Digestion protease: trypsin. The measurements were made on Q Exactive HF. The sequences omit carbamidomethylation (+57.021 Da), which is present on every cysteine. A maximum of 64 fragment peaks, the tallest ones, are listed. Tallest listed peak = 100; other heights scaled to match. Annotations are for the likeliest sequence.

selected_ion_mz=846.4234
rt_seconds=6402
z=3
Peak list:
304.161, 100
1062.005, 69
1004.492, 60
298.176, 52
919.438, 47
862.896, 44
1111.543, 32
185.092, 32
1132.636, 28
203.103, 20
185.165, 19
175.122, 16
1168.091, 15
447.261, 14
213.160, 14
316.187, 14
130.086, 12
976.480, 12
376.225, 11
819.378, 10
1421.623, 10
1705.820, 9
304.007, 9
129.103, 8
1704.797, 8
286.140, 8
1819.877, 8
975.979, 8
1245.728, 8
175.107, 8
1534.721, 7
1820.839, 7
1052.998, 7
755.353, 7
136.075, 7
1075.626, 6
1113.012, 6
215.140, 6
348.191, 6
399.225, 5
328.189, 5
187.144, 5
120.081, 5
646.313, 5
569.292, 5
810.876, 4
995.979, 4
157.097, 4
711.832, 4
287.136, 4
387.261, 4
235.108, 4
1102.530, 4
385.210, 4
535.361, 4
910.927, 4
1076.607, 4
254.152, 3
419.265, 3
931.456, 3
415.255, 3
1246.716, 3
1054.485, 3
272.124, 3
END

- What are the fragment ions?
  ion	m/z
y1	175.122
y2	304.161
y5	646.313
y7	931.456
y12^2+	711.832
y13^2+	755.353
y14^2+	819.378
y15^2+	862.896
y16^2+	919.438
y17^2+	975.979
y18^2+	1004.492
y19^2+	1062.005
y20^2+	1111.543
y21^2+	1168.091
b2	203.103
b3	316.187
b4	415.255
y2-17	287.136
y16-17	1820.839
y16-17^2+	910.927
y18-17^2+	995.979
y19-18^2+	1052.998
y20-18^2+	1102.530
b2-18	185.092
b3-18	298.176
b6-18	569.292
a2	175.107
a4	387.261
int(TL-28)	187.144
int(TL)	215.140
int(VDG)	272.124
int(DGL)	286.140
int(LVD)	328.189
int(LVDG)	385.210
int(DGLL)	399.225
imm(F)	120.081
y17^2+ M+1	976.480

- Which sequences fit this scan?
  #1 TTLVDGLLSQSGTFGEREQVDER (near certain)
Further peaks fit a co-eluting peptide: VIYAIGGATPVDFLKK/2 at m/z 846.49, with b2 213.160, b3 376.225, b4 447.261, y4 535.361, y11 1132.636, y12 1245.728